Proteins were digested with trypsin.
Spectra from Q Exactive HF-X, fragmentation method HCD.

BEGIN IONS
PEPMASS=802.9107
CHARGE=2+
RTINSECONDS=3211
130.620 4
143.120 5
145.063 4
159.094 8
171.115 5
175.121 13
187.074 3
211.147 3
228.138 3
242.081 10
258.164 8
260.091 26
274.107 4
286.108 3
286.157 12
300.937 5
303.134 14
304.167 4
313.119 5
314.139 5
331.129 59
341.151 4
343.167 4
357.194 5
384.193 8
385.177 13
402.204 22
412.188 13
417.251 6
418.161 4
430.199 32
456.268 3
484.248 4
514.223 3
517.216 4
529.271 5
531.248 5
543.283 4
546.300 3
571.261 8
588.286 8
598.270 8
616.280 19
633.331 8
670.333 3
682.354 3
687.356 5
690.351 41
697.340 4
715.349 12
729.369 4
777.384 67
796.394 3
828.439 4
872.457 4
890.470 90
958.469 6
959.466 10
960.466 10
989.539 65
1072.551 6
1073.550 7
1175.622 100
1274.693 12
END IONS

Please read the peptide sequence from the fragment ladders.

Precursor m/z 802.9107, charge 2+, neutral mass 1603.807 Da.

Stepping through the y ions from the C-terminus, beginning from water plus a proton (19.018):
y1 175.121: +156.103 = R
y2 304.167: +129.046 = E
y3 417.251: +113.084 = L/I
y4 546.300: +129.049 = E
y5 633.331: +87.031 = S
y6 690.351: +57.020 = G
y7 777.384: +87.033 = S
y8 890.470: +113.086 = L/I
y9 989.539: +99.069 = V
y10 1175.622: +186.083 = W
y11 1274.693: +99.071 = V
The whole peptide (MH+) lies 330.12 above the last y ion, matching an unread stretch

Start at 1.007 (a proton) and follow the b series from the N-terminus:
b2 145.063: +144.056 = a gap that could be G + S
b3 260.091: +115.028 = D
b4 331.129: +71.038 = A
b5 430.199: +99.070 = V
b6 616.280: +186.081 = W
b7 715.349: +99.069 = V
b8 828.439: +113.090 = L/I

Sequence with mass gaps: [gap 144.056]DAVWVLSGSELER. Read L as L or I.

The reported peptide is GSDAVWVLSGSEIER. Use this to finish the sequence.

The gap of 144.056 is GS, calculated 144.053.
The whole peptide comes to 1603.784 Da, against 1603.807 measured.

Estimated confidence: 99%
Fragment matches: 1175.62 y10, 890.47 y8, 777.38 y7, 989.54 y9, 331.13 b4, 690.35 y6, 430.20 b5, 260.09 b3, 402.20 a5, 616.28 b6, 303.13 a4, 412.19 b5-H2O, 175.12 y1, 1274.69 y11, 715.35 b7, 286.16 y2-H2O, 242.08 b3-H2O, 598.27 b6-H2O, 159.09 imm W, 588.29 a6, 633.33 y5, 417.25 y3, 529.27 y4-NH3, 171.12 internal AV, 357.19 internal AVW, 687.36 a7, 313.12 b4-H2O, 143.12 internal AV-CO, 304.17 y2, 872.46 y8-H2O, 697.34 b7-H2O, 145.06 b2, 274.11 internal SDA, 828.44 b8, 546.30 y4, 456.27 internal AVWV, 187.07 internal DA